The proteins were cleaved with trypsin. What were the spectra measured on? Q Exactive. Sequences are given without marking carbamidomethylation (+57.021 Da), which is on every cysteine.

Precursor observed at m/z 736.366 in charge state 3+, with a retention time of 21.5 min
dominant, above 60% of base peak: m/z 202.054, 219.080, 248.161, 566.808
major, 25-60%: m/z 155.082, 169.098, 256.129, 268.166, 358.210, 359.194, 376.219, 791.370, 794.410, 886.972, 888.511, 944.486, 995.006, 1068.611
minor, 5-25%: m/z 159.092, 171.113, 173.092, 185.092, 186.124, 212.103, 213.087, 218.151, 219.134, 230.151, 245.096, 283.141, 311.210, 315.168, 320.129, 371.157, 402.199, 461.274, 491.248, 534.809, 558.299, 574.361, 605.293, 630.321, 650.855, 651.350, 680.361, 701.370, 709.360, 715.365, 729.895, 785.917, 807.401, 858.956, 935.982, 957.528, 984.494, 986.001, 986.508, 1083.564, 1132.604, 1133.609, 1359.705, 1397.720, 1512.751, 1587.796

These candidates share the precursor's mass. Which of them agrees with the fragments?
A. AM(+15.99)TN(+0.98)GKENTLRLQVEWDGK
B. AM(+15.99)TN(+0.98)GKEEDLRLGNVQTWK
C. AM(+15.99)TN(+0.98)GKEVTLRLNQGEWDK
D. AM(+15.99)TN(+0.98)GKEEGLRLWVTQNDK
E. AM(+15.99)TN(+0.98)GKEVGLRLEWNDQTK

E, i.e. AM(+15.99)TN(+0.98)GKEVGLRLEWNDQTK. Match counts for b and y ions: 8 for A, 8 for B, 10 for C, 9 for D and 15 for E.

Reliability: strong
Matched peaks:
* 155.082 = b2-CH4SO
* 159.092 = W immonium
* 171.113 = GL internal
* 186.124 = GK internal
* 219.080 = b2
* 230.151 = y2-H2O
* 248.161 = y2
* 256.129 = b3-CH4SO
* 315.168 = GKE internal
* 320.129 = b3
* 358.210 = y3-H2O
* 359.194 = y3-NH3
* 371.157 = b4-CH4SO
* 376.219 = y3
* 402.199 = TN(+0.98)GK internal
* 491.248 = y4
* 605.293 = y5
* 680.361 = y11^2+
* 729.895 = y12^2+
* 791.370 = y6
* 794.410 = y13^2+
* 886.972 = y15^2+
* 935.982 = y16-NH3^2+
* 944.486 = y16^2+
* 986.001 = y17-H2O^2+
* 986.508 = y17-NH3^2+
* 995.006 = y17^2+
* 1359.705 = y11
* 1587.796 = y13